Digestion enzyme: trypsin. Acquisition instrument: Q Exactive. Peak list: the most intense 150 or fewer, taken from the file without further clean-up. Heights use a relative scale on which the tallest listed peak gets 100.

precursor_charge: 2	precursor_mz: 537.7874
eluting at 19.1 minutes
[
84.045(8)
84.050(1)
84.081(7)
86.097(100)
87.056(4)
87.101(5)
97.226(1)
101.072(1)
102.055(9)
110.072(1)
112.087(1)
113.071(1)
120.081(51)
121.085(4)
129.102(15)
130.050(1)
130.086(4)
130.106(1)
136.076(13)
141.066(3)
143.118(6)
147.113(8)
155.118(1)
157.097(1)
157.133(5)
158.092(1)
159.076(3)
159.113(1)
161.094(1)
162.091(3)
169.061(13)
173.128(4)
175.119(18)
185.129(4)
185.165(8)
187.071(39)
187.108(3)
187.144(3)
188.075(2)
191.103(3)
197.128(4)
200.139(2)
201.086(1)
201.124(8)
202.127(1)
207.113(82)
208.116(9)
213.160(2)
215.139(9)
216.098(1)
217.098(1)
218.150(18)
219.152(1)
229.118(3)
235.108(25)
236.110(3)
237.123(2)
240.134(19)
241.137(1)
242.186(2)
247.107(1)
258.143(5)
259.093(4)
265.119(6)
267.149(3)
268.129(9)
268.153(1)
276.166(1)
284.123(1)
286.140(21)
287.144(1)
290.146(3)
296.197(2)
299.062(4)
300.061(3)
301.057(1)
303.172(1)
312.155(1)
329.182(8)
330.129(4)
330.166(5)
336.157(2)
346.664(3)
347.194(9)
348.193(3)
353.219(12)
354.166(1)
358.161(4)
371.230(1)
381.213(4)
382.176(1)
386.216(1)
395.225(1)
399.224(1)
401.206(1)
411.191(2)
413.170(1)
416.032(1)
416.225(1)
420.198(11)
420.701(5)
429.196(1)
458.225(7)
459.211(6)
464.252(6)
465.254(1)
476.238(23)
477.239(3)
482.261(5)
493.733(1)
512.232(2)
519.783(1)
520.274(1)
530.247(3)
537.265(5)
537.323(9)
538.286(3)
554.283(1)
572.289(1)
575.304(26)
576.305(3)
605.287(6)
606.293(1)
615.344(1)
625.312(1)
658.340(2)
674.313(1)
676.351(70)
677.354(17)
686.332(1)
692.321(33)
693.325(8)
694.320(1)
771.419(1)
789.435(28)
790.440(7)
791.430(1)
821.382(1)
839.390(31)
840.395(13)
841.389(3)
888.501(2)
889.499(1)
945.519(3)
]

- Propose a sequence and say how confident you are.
  EGVITVEEAK
Match confidence: high, 99%
Other contenders: none close

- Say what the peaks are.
  imm(E-18) at 84.045 | imm(K-17) at 84.081 | imm(L/I) at 86.097 | imm(L/I) M+1 at 87.101 | a1 at 102.055 | y1-18 at 129.102 | y1-17 at 130.086 | y1-18 M+1 at 130.106 | y1 at 147.113 | int(GV) at 157.097 | a2 at 159.076 | b2-18 at 169.061 | int(VI-28) at 185.165 | b2 at 187.071 | int(IT-28) at 187.144 | b2 M+1 at 188.075 | int(IT-18) at 197.128 | y2-18 at 200.139 | int(EA) at 201.086 | y2-17 at 201.124 | y2-17 M+1 at 202.127 | int(VI) at 213.160 | int(IT) at 215.139 | y2 at 218.150 | y2 M+1 at 219.152 | int(VE) at 229.118 | a3 at 258.143 | int(EE) at 259.093 | b3-18 at 268.129 | b3 at 286.140 | b3 M+1 at 287.144 | y3-18 at 329.182 | int(EEA) at 330.129 | y3-17 at 330.166 | y3 at 347.194 | int(VEE) at 358.161 | a4 at 371.230 | b4-18 at 381.213 | y7-18^2 at 386.216 | y7^2 at 395.225 | b4 at 399.224 | int(VEEA) at 429.196 | y4-18 at 458.225 | y4-17 at 459.211 | y4 at 476.238 | y4 M+1 at 477.239 | b5-18 at 482.261 | y5 at 575.304 | y5 M+1 at 576.305 | y6-18 at 658.340 | y6 at 676.351 | y6 M+1 at 677.354 | y7-18 at 771.419 | y7 at 789.435 | y7 M+1 at 790.440 | y8 at 888.501 | y8 M+1 at 889.499 | y9 at 945.519